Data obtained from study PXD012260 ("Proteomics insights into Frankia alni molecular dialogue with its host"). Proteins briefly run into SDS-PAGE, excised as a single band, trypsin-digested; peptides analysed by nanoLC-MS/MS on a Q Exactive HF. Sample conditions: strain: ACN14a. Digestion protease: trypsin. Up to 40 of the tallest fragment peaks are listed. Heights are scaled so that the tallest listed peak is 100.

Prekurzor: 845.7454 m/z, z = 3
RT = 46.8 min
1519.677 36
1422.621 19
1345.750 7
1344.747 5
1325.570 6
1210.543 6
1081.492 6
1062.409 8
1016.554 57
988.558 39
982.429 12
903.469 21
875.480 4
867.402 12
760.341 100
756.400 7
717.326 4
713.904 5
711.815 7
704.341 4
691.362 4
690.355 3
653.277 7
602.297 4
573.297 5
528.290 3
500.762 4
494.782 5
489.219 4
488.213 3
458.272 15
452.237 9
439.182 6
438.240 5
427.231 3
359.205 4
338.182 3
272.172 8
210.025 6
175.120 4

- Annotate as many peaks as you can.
  175.120 y1, 272.172 y2, 359.205 y3, 439.182 PPDE internal, 452.237 b8++, 458.272 y4, 528.290 b5, 573.297 y5, 653.277 PPDEVD internal, 704.341 y6, 711.815 y12++, 756.400 b7, 760.341 y13++, 867.402 y7, 875.480 a8, 903.469 b8, 982.429 y8, 988.558 a9, 1016.554 b9, 1081.492 y9, 1210.543 y10, 1325.570 y11, 1422.621 y12, 1519.677 y13

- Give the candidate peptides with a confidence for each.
  RKGGEVEFIPPDEVDYMDVSPR [99%]

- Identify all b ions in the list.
  b5, b7, b8 and b9.